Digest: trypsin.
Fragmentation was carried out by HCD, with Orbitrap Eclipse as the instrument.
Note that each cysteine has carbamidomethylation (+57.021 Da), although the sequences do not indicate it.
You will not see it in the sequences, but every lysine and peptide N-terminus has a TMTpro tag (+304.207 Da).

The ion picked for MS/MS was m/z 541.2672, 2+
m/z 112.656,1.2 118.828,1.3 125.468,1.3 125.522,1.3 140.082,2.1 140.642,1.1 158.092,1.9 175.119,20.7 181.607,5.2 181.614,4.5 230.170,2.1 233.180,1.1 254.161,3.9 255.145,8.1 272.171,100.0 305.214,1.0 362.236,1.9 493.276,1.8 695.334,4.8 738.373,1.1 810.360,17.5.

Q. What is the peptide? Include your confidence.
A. GMSDDPR
How sure: very high, 98%

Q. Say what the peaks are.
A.
mz,ion
158.092,y1-NH3
175.119,y1
254.161,y2-H2O
255.145,y2-NH3
272.171,y2
305.214,tag ion
362.236,b1
493.276,b2
695.334,b4
810.360,b5

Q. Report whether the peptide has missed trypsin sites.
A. No missed cleavages.

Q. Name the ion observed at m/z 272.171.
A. m/z 272.171, ion y2, the last 2 residues (PR), charge 1+.